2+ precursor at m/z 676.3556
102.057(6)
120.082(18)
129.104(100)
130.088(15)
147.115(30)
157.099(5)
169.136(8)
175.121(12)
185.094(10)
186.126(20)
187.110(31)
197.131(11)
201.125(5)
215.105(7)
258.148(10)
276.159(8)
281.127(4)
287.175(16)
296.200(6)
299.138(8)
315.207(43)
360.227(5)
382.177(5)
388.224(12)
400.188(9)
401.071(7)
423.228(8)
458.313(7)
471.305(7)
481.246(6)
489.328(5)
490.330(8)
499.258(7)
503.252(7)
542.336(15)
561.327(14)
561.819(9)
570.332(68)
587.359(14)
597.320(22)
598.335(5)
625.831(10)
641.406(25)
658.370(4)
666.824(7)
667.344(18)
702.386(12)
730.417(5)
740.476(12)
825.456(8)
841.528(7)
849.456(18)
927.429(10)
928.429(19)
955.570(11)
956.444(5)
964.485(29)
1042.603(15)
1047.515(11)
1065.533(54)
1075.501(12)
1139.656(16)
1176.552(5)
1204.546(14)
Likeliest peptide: TGKTDFDEALVR, 0.99
Modifications: none
Elemental formula: C58H94N16O21
Mass error: +13.8 ppm
Matched intensity: 36%
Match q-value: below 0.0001
Neutral mass: 1350.697 Da
Order not shown by the fragments: A9-V11
Annotation: 102.057 (immonium E), 120.082 (immonium F), 175.121 (y1), 287.175 (b3), 360.227 (a4), 388.224 (b4), 458.313 (y4), 503.252 (b5), 570.332 (y5-NH3), 587.359 (y5), 597.320 (y10++), 625.831 (y11++), 667.344 (parent-H2O++), 702.386 (y6), 849.456 (y7), 964.485 (y8), 1047.515 (y9-H2O), 1065.533 (y9)

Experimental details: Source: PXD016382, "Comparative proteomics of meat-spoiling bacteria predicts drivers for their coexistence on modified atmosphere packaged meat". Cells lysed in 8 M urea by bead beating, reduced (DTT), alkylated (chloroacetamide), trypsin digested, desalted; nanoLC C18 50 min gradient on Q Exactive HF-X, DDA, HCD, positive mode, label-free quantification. Sample details: material: bacterial cells; medium: meat simulation medium; time: exponential growth phase. Protein digestion was performed with trypsin. Mass spectrometer: Q Exactive HF-X. Fragmentation method: HCD.